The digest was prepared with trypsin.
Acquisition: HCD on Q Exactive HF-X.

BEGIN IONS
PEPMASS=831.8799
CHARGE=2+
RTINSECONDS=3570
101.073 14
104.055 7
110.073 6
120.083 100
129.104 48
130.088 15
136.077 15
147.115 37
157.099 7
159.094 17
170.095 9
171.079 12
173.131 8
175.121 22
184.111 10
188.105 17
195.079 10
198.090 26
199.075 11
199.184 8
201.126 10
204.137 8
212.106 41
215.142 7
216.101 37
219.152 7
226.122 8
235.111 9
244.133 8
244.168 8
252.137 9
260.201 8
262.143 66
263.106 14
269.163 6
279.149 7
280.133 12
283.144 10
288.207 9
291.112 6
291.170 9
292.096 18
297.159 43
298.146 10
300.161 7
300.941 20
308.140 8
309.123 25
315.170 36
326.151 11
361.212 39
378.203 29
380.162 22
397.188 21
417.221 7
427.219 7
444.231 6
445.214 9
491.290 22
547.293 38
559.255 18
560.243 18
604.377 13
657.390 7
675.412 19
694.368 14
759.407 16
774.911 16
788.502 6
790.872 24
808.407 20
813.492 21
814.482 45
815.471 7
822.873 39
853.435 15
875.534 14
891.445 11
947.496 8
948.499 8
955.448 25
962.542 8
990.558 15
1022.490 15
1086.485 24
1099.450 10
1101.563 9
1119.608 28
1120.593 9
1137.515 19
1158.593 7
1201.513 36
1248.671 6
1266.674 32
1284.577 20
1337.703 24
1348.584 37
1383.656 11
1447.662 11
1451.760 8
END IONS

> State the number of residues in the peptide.
The peptide has 13 residues.

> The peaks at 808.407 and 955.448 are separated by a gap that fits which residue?
Peak-to-peak difference 147.041; matches methionine (M) with oxidation, residue mass 147.035.

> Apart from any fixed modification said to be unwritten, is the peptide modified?
Yes. To report: oxidation on M7.

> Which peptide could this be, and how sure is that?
{"QSVFDMM[+15.9949]NFWVDK": "confident"}

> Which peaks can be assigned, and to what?
101.07 a(1)
104.06 imm(M)
120.08 imm(F)
129.10 y(1)-H2O
130.09 y(1)-NH3
147.12 y(1)
159.09 imm(W)
188.11 a(2)
198.09 b(2)-H2O
199.08 b(2)-NH3
216.10 b(2)
235.11 FD-CO internal
244.13 y(2)-H2O
262.14 y(2)
263.11 FD internal
297.16 b(3)-H2O
298.15 b(3)-NH3
315.17 b(3)
361.21 y(3)
444.23 b(4)-H2O
445.21 b(4)-NH3
547.29 y(4)
559.26 b(5)-H2O
560.24 b(5)-NH3
694.37 y(5)
808.41 y(6)
822.87 p-H2O++
891.45 y(7)-CH4SO
955.45 y(7)
1022.49 y(8)-CH4SO
1086.49 y(8)
1137.52 y(9)-CH4SO
1201.51 y(9)
1348.58 y(10)
1383.66 y(11)-CH4SO
1447.66 y(11)

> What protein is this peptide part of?
Alpha-glucosidase (KII88_07555, A0AB35G0W7, Leuconostoc gelidum), residues 181 to 193; number of other genes with the same peptide: 2.

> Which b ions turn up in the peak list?
b2 and b3.

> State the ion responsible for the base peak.
That peak, m/z 120.083, is imm(F): the immonium ion of phenylalanine.

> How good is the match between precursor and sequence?
The calculated m/z comes out at 831.8682, for an error of +14.1 ppm.